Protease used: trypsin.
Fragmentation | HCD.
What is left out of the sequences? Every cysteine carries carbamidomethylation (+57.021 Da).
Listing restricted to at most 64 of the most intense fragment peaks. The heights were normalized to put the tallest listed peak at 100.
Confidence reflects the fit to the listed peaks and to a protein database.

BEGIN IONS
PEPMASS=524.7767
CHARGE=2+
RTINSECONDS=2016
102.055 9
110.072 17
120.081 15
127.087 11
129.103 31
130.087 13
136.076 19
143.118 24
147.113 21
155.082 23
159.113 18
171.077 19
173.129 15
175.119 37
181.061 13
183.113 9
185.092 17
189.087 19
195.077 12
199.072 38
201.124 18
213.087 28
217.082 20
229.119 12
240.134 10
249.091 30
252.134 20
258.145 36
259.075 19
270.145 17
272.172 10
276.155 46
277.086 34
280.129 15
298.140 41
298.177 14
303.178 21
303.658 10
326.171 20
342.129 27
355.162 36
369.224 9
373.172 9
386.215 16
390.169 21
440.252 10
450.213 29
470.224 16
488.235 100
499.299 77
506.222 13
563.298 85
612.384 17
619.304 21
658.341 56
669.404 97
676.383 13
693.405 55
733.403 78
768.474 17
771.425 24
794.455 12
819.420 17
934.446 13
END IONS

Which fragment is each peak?
- y1, 175.119
- y2, 303.178
- y3, 450.213
- y4, 563.298
- y5, 676.383
- y6, 733.403
- b2, 217.082
- b4, 373.172
- y3-CH4SO, 386.215
- y4-CH4SO, 499.299
- y5-CH4SO, 612.384
- y6-CH4SO, 669.404
- y7-CH4SO, 768.474
- b2-H2O, 199.072
- b3-H2O, 298.140
- b4-H2O, 355.162
- a1, 102.055
- a2, 189.087

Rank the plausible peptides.
ESVGILM(ox)QR (99%)

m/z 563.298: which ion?
m/z 563.298, ion y4, the last 4 residues (LMQR), charge 1+.